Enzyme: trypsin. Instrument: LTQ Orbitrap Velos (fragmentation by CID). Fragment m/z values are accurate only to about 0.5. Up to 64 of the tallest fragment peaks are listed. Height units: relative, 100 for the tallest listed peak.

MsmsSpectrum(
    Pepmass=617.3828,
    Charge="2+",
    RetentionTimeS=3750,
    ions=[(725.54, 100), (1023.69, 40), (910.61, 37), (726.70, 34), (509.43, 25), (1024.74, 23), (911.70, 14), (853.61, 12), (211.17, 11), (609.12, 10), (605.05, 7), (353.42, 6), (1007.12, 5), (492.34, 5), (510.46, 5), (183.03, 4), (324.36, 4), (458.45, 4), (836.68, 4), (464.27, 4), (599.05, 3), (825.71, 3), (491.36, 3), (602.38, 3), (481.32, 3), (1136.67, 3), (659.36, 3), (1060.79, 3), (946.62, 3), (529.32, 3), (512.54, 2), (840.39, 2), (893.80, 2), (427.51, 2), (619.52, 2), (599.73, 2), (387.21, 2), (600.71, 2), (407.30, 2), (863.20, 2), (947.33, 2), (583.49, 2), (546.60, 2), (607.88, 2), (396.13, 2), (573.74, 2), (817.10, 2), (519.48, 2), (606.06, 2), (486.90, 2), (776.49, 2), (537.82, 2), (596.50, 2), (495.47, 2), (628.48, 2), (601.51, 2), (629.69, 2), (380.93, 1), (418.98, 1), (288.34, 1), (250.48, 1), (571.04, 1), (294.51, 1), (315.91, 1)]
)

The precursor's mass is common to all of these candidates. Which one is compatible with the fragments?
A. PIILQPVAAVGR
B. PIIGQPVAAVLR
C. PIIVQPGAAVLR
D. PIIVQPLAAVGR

Answer: B
In terms of matched b and y ions, the counts are 6 for A, 19 for B, 12 for C and 6 for D.

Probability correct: 0.90
Peak labels: 211.17 [b2], 324.36 [b3], 353.42 [a4], 387.21 [y3], 427.51 [y8++], 458.45 [y4], 481.32 [a5], 491.36 [b5-H2O], 492.34 [b5-NH3], 509.43 [b5], 510.46 [b5 13C], 529.32 [y5], 725.54 [y7], 726.70 [y7 13C], 776.49 [b8], 853.61 [y8], 910.61 [y9], 911.70 [y9 13C], 946.62 [b10], 1023.69 [y10], 1024.74 [y10 13C], 1136.67 [y11]